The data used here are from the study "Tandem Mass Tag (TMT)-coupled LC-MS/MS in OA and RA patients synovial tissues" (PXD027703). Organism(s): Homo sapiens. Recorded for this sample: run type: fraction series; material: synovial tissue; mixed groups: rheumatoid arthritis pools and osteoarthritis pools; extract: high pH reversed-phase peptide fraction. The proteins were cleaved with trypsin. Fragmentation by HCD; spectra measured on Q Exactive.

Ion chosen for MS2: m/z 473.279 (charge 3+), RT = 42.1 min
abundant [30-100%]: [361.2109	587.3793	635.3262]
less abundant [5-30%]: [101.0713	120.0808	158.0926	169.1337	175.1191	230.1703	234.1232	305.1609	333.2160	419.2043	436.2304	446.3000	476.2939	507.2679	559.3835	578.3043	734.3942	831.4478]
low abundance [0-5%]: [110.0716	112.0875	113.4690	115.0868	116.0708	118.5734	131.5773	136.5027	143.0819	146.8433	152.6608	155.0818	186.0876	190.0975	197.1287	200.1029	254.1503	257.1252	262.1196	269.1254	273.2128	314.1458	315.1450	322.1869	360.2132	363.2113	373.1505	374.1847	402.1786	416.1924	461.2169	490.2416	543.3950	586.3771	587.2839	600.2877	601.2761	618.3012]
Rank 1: (tmt)-MILPVGAANFR
Confidence in the match: very high
Not ruled out: n/a
Mods: a TMT 6/10/11-plex tag on the N-terminus
Formula: C62[13C]4H109N16[15N]O15S
Intensity explained: 89%
Assignments:
y1: 175.1191
y2: 322.1869
y3: 436.2304
y4: 507.2679
y5: 578.3043
y6: 635.3262
y7: 734.3942
y8: 831.4478
b1: 361.2109
b3: 587.3793
y1-NH3: 158.0926
y2-NH3: 305.1609
y3-NH3: 419.2043
y4-NH3: 490.2416
y6-NH3: 618.3012
a1: 333.2160
a2: 446.3000
a3: 559.3835
AA-CO internal: 115.0868
AA internal: 143.0819
PV-CO internal: 169.1337
AN internal: 186.0876
PV internal: 197.1287
GAA internal: 200.1029
NF-CO internal: 234.1232
PVG internal: 254.1503
AAN internal: 257.1252
NF internal: 262.1196
GAAN internal: 314.1458
R-NH3 immonium: 112.0875
F immonium: 120.0808
cleaved tag: 230.1703